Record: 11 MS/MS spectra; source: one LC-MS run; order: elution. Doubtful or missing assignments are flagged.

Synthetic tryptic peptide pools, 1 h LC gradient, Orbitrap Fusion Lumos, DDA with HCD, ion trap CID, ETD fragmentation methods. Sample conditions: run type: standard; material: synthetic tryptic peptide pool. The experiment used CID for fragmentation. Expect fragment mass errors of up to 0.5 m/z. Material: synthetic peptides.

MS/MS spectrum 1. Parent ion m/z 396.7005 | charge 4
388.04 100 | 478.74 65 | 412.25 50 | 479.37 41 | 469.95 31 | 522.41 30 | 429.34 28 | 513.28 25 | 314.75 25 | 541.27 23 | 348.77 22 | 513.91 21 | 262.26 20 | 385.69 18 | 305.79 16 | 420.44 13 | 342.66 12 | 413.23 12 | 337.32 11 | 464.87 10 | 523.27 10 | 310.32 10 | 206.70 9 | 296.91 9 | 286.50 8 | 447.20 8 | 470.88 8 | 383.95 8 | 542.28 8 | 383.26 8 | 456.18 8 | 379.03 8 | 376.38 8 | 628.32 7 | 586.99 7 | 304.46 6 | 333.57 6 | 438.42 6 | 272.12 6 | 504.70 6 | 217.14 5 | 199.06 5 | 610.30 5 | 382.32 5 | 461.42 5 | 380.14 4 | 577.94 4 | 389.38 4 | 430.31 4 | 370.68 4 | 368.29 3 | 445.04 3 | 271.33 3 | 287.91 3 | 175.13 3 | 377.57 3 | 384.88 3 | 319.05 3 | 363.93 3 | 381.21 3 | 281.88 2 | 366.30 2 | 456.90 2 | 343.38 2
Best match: NHRHQPSVSEGT[Dehydrated]PR, probability 0.65; else NHRHQPSVSE[Dehydrated]GTPR, probability 0.15
The site of the modification is ambiguous.
Fragment matches for the first candidate:
* 175.13 = y1 +R
* 272.12 = y2 +P
* 412.25 = y4 +GT[Dehydrated]
* 206.70 = y4(2+)
* 541.27 = y5 +E
* 628.32 = y6 +S
* 314.75 = y6(2+)
* 429.34 = b7(2+)
* 478.74 = b8(2+) +V
* 522.41 = b9(2+) +S
* 348.77 = b9(3+)
* 420.44 = b7-H2O(2+)
* 469.95 = b8-H2O(2+)
* 513.28 = b9-H2O(2+)
* 337.32 = b5(2+) or y3-H2O
* 385.69 = b6(2+) or b10-H2O(3+)
* 413.23 = y4 iso1
* 542.28 = y5 iso1

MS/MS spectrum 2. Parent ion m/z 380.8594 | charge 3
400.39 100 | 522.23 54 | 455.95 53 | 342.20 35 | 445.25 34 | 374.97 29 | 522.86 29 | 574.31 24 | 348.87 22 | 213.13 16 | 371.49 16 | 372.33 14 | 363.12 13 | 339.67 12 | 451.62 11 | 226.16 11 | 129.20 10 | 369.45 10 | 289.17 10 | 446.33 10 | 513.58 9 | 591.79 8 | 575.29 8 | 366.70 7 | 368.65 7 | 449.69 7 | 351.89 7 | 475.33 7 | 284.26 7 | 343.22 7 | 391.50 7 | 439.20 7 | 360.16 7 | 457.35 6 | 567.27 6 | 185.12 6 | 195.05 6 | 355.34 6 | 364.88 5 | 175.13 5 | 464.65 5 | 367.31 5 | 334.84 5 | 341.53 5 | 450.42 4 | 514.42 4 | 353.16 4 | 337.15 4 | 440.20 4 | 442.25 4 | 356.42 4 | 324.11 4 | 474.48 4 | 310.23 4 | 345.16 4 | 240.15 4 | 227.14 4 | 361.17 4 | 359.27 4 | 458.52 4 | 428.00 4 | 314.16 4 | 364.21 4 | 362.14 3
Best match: PDEPKEGVNR, probability 0.99
Chemical formula: C47H77N15O18
Monoisotopic mass: 1139.5571 Da
Cleavage: one end was not made by the enzyme
Fragment matches:
* 175.13 = y1 +R
* 289.17 = y2 +N
* 445.25 = y4 +GV
* 574.31 = y5 +E
* 400.39 = y7(2+) +PK
* 522.23 = y9(2+) +DE
* 213.13 = b2 +PD
* 342.20 = b3 +E
* 439.20 = b4 +P
* 567.27 = b5 +K
* 455.95 = y8-H2O(2+)
* 324.11 = b3-H2O
* 339.67 = b6-H2O(2+)
* 185.12 = a2
* 314.16 = a3
* 348.87 = b6(2+) or y9(3+)
* 374.97 = p-H2O(3+)
* 446.33 = y4 iso1
* 575.29 = y5 iso1

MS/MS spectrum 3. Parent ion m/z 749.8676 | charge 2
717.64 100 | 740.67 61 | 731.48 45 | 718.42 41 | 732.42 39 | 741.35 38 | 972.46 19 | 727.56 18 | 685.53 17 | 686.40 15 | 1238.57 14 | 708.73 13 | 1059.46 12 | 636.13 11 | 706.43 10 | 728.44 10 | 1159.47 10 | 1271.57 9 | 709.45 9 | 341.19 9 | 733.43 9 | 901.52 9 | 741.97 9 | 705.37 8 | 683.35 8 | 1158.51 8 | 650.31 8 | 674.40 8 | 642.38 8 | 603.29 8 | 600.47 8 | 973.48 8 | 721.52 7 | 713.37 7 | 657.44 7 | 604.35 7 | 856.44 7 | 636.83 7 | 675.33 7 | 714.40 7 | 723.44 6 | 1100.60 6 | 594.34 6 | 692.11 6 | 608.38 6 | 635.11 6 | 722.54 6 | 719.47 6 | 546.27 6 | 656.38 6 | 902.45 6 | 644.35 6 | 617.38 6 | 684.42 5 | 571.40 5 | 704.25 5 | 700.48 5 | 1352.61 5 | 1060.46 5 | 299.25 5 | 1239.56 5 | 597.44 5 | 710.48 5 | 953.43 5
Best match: VQLVC[Carbamidomethyl]SEHGLDNK, probability 0.99
Chemical formula: C62H103N19O22S
Monoisotopic mass: 1497.7246 Da
Cleavage: one end was not made by the enzyme
Fragment matches:
* 546.27 = y5
* 683.35 = y6 +H
* 1059.46 = y9 +C[Carbamidomethyl]SE
* 1158.51 = y10 +V
* 1271.57 = y11 +L
* 700.48 = y12(2+) +Q
* 341.19 = b3 +VQL
* 953.43 = b8
* 1238.57 = b11 +GLD
* 1352.61 = b12 +N
* 740.67 = p-H2O(2+)
* 1060.46 = y9 iso1
* 1239.56 = b11 iso1

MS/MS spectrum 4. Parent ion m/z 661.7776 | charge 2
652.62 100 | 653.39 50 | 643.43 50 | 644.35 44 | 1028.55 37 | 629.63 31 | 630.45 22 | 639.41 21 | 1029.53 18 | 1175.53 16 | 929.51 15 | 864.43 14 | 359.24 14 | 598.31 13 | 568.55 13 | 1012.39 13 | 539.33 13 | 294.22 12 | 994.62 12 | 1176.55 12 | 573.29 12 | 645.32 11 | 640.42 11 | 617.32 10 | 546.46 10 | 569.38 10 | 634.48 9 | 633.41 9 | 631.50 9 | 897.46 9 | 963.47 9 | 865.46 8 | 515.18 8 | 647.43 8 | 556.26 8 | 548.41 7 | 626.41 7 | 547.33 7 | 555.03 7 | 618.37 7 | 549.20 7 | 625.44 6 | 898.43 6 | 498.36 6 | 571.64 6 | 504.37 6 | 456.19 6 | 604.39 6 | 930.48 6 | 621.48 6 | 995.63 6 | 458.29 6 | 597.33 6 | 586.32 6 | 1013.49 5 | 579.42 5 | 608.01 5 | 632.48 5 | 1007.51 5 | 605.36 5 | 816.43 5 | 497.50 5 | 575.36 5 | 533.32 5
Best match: M[Oxidation]YDEEYLESK, probability 0.99
Chemical formula: C57H83N11O23S
Monoisotopic mass: 1321.5384 Da
Cleavage: one end was not made by the enzyme
Fragment matches:
* 639.41 = y5
* 897.46 = y7 +EE
* 1012.39 = y8 +D
* 1175.53 = y9 +Y
* 555.03 = b4
* 458.29 = y4-H2O
* 621.48 = y5-H2O
* 652.62 = p-H2O(2+)
* 640.42 = y5 iso1
* 898.43 = y7 iso1
* 1013.49 = y8 iso1

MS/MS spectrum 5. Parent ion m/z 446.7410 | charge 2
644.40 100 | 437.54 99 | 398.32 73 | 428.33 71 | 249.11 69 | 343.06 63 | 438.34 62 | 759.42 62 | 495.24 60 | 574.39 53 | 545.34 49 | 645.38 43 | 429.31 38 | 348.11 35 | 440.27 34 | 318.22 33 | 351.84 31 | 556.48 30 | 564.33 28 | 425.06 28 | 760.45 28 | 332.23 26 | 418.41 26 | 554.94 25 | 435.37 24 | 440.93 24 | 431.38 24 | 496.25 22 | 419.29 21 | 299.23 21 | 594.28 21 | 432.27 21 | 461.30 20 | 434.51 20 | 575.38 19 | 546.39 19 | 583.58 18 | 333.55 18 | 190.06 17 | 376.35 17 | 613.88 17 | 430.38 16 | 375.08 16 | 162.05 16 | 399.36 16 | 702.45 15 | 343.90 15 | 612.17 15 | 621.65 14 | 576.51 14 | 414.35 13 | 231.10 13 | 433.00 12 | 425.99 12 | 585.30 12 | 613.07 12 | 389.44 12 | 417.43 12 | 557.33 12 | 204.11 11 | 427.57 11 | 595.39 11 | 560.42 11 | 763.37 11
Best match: KAVVFVDD, probability 0.95
Chemical formula: C41H65N9O13
Monoisotopic mass: 891.4702 Da
Cleavage: one end was not made by the enzyme
Fragment matches:
* 249.11 = y2 +DD
* 348.11 = y3 +V
* 495.24 = y4 +F
* 594.28 = y5 +V
* 299.23 = b3 +KAV
* 398.32 = b4 +V
* 545.34 = b5 +F
* 644.40 = b6 +V
* 759.42 = b7 +D
* 231.10 = y2-H2O
* 437.54 = p-H2O(2+)
* 399.36 = b4 iso1
* 496.25 = y4 iso1
* 546.39 = b5 iso1
* 595.39 = y5 iso1
* 645.38 = b6 iso1
* 760.45 = b7 iso1

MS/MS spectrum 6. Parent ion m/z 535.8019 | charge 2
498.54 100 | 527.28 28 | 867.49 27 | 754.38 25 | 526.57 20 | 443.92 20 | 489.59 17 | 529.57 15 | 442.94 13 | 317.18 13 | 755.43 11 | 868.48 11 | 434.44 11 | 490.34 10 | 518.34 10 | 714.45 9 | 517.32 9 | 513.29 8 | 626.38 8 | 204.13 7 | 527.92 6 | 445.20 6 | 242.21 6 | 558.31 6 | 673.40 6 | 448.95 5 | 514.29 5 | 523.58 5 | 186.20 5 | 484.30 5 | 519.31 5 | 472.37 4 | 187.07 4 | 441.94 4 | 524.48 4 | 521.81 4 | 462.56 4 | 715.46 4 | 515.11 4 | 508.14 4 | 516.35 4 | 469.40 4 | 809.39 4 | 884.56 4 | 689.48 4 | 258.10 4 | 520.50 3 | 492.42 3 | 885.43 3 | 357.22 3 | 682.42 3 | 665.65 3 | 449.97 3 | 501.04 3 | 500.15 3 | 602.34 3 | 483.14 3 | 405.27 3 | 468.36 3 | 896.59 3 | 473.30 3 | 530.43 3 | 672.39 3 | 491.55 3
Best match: GEAVRLQLQG, probability 0.99
Chemical formula: C45H79N15O15
Monoisotopic mass: 1069.5880 Da
Cleavage: one end was not made by the enzyme
Fragment matches:
* 204.13 = y2 +QG
* 317.18 = y3 +L
* 445.20 = y4 +Q
* 558.31 = y5 +L
* 714.45 = y6 +R
* 884.56 = y8 +AV
* 442.94 = y8(2+)
* 258.10 = b3 +GEA
* 357.22 = b4 +V
* 513.29 = b5 +R
* 626.38 = b6 +L
* 754.38 = b7 +Q
* 867.49 = b8 +L
* 498.54 = b9(2+) or y9-H2O(2+)
* 526.57 = p-H2O(2+)
* 715.46 = y6 iso1
* 755.43 = b7 iso1
* 868.48 = b8 iso1

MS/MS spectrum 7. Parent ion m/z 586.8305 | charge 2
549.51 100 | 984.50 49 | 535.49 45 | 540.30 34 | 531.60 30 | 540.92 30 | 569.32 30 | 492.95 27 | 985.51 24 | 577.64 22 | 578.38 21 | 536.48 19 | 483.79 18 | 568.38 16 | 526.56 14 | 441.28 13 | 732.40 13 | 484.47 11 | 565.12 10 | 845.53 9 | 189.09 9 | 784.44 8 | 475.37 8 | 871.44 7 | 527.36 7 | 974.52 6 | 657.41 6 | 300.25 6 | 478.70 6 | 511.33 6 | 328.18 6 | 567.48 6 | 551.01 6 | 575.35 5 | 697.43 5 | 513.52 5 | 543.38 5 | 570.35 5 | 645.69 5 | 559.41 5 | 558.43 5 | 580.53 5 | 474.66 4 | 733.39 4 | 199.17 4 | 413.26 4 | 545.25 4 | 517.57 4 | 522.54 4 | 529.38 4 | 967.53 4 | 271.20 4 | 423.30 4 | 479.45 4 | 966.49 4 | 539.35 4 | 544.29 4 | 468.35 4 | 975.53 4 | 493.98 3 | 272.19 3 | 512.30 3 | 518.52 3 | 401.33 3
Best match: TPELKQSSLLG, probability 0.99
Chemical formula: C51H89N13O18
Monoisotopic mass: 1171.6449 Da
Cleavage: one end was not made by the enzyme
Fragment matches:
* 189.09 = y2 +LG
* 732.40 = y7
* 845.53 = y8 +L
* 974.52 = y9 +E
* 199.17 = b2 +TP
* 328.18 = b3 +E
* 441.28 = b4 +L
* 569.32 = b5 +K
* 697.43 = b6 +Q
* 784.44 = b7 +S
* 871.44 = b8 +S
* 984.50 = b9 +L
* 492.95 = b9(2+)
* 549.51 = b10(2+) +L
* 966.49 = b9-H2O
* 967.53 = b9-NH3
* 413.26 = a4
* 577.64 = p-H2O(2+)
* 570.35 = b5 iso1
* 733.39 = y7 iso1
* 975.53 = y9 iso1
* 985.51 = b9 iso1

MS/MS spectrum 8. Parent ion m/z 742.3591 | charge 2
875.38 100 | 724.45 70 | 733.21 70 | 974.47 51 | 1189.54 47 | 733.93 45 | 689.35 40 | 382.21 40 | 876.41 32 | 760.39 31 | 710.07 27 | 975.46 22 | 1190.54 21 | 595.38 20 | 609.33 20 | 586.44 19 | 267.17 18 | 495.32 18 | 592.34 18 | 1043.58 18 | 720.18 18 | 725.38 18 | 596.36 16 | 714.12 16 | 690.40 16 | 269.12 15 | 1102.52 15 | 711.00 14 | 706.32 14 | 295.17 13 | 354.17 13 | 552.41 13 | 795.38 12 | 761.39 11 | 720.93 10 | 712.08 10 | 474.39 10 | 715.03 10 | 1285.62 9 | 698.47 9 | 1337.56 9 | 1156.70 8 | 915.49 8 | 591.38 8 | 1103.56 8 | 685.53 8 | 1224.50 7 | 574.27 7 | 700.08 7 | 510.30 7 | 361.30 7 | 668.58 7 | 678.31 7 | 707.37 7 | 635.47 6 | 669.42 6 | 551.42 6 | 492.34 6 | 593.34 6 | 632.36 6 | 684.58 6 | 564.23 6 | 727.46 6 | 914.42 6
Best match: FFSQVDAGNEELK, probability 0.99
Chemical formula: C66H98N16O23
Monoisotopic mass: 1482.6991 Da
Cleavage: one end was not made by the enzyme
Fragment matches:
* 632.36 = y5
* 689.35 = y6 +G
* 760.39 = y7 +A
* 875.38 = y8 +D
* 974.47 = y9 +V
* 1102.52 = y10 +Q
* 1189.54 = y11 +S
* 595.38 = y11(2+)
* 295.17 = b2 +FF
* 382.21 = b3 +S
* 510.30 = b4 +Q
* 609.33 = b5 +V
* 724.45 = b6 +D
* 795.38 = b7 +A
* 1224.50 = b11
* 1337.56 = b12 +L
* 586.44 = y11-H2O(2+)
* 492.34 = b4-H2O
* 591.38 = b5-H2O
* 592.34 = b5-NH3
* 706.32 = b6-H2O
* 267.17 = a2
* 354.17 = a3
* 733.21 = p-H2O(2+)
* 593.34 = b5-NH3 iso1
* 690.40 = y6 iso1
* 725.38 = b6 iso1
* 761.39 = y7 iso1
* 876.41 = y8 iso1
* 975.46 = y9 iso1
* 1103.56 = y10 iso1
* 1190.54 = y11 iso1

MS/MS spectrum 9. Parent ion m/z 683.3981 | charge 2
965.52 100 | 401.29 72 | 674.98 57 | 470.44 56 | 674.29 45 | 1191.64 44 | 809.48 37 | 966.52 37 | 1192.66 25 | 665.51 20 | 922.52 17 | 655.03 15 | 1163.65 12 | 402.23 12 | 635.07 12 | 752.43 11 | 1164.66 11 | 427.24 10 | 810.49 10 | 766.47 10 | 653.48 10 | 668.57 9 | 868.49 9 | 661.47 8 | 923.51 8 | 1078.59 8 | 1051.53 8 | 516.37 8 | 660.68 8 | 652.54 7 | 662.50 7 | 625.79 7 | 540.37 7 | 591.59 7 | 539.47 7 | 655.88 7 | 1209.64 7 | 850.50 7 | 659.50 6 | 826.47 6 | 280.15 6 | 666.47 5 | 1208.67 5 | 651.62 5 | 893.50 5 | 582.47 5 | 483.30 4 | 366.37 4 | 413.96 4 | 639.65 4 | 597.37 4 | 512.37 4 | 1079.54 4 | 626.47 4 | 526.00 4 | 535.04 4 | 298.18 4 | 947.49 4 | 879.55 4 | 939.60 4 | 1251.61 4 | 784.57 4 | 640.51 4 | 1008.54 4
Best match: PSLELGPRDLIR, probability 0.99
Chemical formula: C60H104N18O18
Monoisotopic mass: 1364.7776 Da
Cleavage: one end was not made by the enzyme
Fragment matches:
* 401.29 = y3 +LIR
* 516.37 = y4 +D
* 826.47 = y7 +GPR
* 413.96 = y7(2+)
* 939.60 = y8 +L
* 470.44 = y8(2+)
* 535.04 = y9(2+) +E
* 591.59 = y10(2+) +L
* 635.07 = y11(2+) +S
* 298.18 = b3 +PSL
* 427.24 = b4 +E
* 540.37 = b5 +L
* 597.37 = b6 +G
* 850.50 = b8 +PR
* 965.52 = b9 +D
* 1078.59 = b10 +L
* 1191.64 = b11 +I
* 752.43 = y6-NH3
* 809.48 = y7-NH3
* 922.52 = y8-NH3
* 1051.53 = y9-NH3
* 280.15 = b3-H2O
* 947.49 = b9-H2O
* 512.37 = a5
* 1163.65 = y10-H2O or a11
* 674.29 = p-H2O(2+)
* 402.23 = y3 iso1
* 810.49 = y7-NH3 iso1
* 923.51 = y8-NH3 iso1
* 966.52 = b9 iso1
* 1079.54 = b10 iso1
* 1192.66 = b11 iso1

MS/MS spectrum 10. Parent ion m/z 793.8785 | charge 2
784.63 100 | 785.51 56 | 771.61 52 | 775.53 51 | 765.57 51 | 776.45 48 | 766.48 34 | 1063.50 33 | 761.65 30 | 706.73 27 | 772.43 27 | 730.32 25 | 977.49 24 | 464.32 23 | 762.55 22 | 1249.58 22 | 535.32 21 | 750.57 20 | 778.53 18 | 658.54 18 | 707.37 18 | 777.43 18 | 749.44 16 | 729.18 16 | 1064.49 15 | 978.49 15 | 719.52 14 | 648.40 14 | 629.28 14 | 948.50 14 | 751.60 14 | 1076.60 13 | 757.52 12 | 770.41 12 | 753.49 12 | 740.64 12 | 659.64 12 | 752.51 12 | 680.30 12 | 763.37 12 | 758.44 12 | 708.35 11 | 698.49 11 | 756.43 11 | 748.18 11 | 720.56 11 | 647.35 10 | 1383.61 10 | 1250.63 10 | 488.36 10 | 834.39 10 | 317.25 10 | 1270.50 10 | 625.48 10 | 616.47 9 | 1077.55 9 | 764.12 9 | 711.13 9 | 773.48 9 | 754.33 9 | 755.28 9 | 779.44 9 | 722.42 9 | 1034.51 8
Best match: SSYWN[Deamidated]NDALAFLGK, probability 0.90; else SSYWNN[Deamidated]DALAFLGK, probability 0.05
The site of the modification is ambiguous.
Chemical formula: C73H103N17O23
Monoisotopic mass: 1585.7413 Da
Fragment matches for the first candidate:
* 317.25 = y3 +LGK
* 464.32 = y4 +F
* 535.32 = y5 +A
* 648.40 = y6 +L
* 719.52 = y7 +A
* 834.39 = y8 +D
* 948.50 = y9 +N
* 1063.50 = y10 +N[Deamidated]
* 1249.58 = y11 +W
* 625.48 = y11(2+)
* 750.57 = y13(2+) +SY
* 753.49 = b6
* 1270.50 = b11
* 1383.61 = b12 +L
* 1034.51 = b9-H2O
* 784.63 = p-H2O(2+)
* 1064.49 = y10 iso1
* 1250.63 = y11 iso1

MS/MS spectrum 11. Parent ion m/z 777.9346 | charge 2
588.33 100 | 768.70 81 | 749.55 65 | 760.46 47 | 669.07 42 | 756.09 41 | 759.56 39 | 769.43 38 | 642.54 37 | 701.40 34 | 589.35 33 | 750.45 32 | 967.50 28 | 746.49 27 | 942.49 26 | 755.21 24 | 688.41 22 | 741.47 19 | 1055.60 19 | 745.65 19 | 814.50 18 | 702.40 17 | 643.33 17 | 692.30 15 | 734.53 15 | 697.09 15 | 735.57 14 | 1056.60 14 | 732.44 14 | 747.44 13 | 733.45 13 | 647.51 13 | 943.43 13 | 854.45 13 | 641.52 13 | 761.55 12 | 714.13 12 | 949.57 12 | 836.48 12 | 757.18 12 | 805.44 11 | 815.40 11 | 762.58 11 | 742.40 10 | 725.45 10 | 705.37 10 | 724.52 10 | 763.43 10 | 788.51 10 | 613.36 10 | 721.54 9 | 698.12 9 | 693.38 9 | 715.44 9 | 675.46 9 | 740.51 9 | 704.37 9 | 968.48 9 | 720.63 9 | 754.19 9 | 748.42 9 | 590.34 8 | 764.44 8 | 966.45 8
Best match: W[Dioxidation]PALLQLIPASGTR, probability 0.40
Fragment matches:
* 588.33 = y6
* 701.40 = y7 +I
* 814.50 = y8 +L
* 942.49 = y9 +Q
* 1055.60 = y10 +L
* 669.07 = y13(2+) +PAL
* 613.36 = b5
* 741.47 = b6 +Q
* 854.45 = b7 +L
* 967.50 = b8 +I
* 836.48 = b7-H2O
* 949.57 = b8-H2O
* 768.70 = p-H2O(2+)
* 589.35 = y6 iso1
* 702.40 = y7 iso1
* 742.40 = b6 iso1
* 815.40 = y8 iso1
* 943.43 = y9 iso1
* 968.48 = b8 iso1
* 1056.60 = y10 iso1